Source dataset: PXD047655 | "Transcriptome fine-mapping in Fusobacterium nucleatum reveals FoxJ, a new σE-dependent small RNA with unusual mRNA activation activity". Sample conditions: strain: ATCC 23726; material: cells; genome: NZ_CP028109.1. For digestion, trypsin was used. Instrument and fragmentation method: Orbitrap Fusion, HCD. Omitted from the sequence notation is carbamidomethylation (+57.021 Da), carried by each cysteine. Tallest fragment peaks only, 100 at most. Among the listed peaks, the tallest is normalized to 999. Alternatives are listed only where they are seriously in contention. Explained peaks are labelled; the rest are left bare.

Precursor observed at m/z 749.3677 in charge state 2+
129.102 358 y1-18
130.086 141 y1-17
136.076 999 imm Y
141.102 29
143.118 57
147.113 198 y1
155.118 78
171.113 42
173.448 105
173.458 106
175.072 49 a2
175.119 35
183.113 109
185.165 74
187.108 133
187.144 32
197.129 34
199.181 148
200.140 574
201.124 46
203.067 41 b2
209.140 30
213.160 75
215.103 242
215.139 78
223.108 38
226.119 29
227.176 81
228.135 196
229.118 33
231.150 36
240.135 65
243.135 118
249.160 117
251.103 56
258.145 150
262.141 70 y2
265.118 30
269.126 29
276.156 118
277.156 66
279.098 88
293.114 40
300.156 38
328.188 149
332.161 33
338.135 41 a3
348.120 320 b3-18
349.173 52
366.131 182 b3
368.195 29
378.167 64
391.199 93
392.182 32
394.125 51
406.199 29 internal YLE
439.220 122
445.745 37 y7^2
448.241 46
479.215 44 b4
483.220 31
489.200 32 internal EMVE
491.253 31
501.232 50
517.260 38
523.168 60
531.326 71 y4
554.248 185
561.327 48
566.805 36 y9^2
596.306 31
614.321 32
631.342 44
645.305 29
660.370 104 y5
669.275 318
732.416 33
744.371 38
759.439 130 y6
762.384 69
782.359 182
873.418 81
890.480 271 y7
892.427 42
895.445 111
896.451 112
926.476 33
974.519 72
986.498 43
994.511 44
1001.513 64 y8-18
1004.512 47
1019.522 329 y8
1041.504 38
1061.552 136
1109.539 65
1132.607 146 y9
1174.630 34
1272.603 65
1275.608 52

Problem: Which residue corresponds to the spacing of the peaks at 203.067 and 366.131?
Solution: Difference 163.064, in line with tyrosine (Y) (residue mass 163.063).

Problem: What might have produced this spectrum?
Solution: DSYLEMVERLDK
Chance of being right: 99%
Other possibilities: none

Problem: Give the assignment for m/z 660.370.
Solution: The peak at m/z 660.370 comes from y5, that is, the last 5 residues (ERLDK), charge 1+.